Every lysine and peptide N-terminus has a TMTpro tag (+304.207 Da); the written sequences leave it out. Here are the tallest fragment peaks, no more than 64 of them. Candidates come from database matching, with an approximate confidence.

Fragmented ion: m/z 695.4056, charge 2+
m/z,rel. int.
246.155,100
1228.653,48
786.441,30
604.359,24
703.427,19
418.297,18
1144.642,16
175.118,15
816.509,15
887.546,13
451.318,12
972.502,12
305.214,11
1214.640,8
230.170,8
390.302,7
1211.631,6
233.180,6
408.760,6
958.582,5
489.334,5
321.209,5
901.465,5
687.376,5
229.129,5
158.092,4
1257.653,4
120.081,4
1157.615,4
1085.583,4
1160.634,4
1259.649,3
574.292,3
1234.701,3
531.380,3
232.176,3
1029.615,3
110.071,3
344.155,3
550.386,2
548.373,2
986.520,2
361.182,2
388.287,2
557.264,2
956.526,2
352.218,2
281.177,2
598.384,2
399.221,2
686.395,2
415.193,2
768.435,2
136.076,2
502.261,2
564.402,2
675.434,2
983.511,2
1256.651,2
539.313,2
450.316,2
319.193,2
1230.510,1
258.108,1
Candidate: LADVVVGAEGR - confident
Chemical formula: C54[13C]7H105N15[15N]2O19; Calculated monoisotopic mass: 1388.7948 Da; Precursor error: +1.3 ppm; Backbone bonds with an ion: 7 of 10; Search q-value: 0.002; Source protein: Integrin alpha-L (Itgal, P24063); Position in protein: 594-604; Neutral mass: 1388.797 Da; Order taken from the database: V5-G7, E9-G10
Peak assignments: 786.441 y8 | 604.359 b3 | 703.427 b4 | 418.297 b1 | 175.118 y1 | 972.502 y10 | 305.214 cleaved tag | 390.302 a1 | 958.582 b7 | 489.334 b2 | 901.465 y9 | 687.376 y7 | 158.092 y1-NH3 | 1029.615 b8 | 344.155 y3-NH3 | 361.182 y3 | 686.395 precursor-H2O++ | 415.193 y4-NH3 | 768.435 y8-H2O | 675.434 a4 | 258.108 GAE internal

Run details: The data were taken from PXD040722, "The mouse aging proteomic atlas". The sample originates from Mus musculus. Sample details: strain: C57BL/6J; genotype: wild type; mixed in run: ages 6, 15, 24 and 30 months. Proteins were cut into peptides with trypsin. Spectrometer: Orbitrap Fusion Lumos.